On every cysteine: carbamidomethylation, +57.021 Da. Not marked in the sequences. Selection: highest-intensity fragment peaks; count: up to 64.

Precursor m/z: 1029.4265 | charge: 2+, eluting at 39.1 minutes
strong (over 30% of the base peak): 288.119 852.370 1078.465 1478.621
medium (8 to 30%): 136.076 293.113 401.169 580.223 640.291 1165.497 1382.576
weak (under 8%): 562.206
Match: TGEYEPSESPEPDSDYQK, 90%
Elemental formula: C87H124N20O38; Calculated mass: 2056.8385 Da; Precursor error: -0.0 ppm; Backbone bonds with an ion: 6 of 17; Order not shown by the fragments: T1-E3, Y4-E5, P6-E8, P10-E11, P12-D13, S14-K18
Labelled peaks: {"136.076": "imm(Y)", "288.119": "b3", "293.113": "int EY", "562.206": "b5-H2O", "580.223": "b5", "640.291": "y5", "852.370": "y7", "1078.465": "y9", "1165.497": "y10", "1478.621": "y13"}

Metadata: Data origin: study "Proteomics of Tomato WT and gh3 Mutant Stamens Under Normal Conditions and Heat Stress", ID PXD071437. Organism of origin: Solanum lycopersicum. Recorded for this sample: strain: Micro-Tom; material: stamens from 10 mm floral buds. Digestion protease: trypsin. These spectra were measured on Q Exactive.